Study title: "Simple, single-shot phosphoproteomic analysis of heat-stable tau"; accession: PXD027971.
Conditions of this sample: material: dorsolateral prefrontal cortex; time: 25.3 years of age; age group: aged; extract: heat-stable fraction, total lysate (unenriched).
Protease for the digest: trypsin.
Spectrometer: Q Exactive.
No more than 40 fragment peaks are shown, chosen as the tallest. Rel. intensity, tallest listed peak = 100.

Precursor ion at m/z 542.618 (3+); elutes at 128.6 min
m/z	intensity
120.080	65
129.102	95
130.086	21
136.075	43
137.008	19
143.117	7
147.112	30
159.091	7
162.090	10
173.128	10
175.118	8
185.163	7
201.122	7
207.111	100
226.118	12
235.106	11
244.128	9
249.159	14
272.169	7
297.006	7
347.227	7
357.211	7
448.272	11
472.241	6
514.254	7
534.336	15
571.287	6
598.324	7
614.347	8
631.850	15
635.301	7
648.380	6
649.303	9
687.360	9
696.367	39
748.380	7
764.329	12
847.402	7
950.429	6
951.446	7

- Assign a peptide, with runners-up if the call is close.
  SFEERVETTVTSLK 99%

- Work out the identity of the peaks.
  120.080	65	F immonium
129.102	95	y1-H2O
130.086	21	y1-NH3
136.075	43	none
137.008	19	none
143.117	7	none
147.112	30	y1
159.091	7	none
162.090	10	none
173.128	10	TV-CO internal
175.118	8	none
185.163	7	none
201.122	7	TV internal
207.111	100	a2
226.118	12	none
235.106	11	b2
244.128	9	none
249.159	14	none
272.169	7	none
297.006	7	none
347.227	7	y3
357.211	7	none
448.272	11	y4
472.241	6	none
514.254	7	none
534.336	15	none
571.287	6	none
598.324	7	none
614.347	8	none
631.850	15	y11 2+
635.301	7	none
648.380	6	y6
649.303	9	none
687.360	9	y12-H2O 2+
696.367	39	y12 2+
748.380	7	none
764.329	12	none
847.402	7	none
950.429	6	none
951.446	7	none

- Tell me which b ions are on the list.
  b2.

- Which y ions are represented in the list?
  y1, y3, y4, y6, y11 and y12.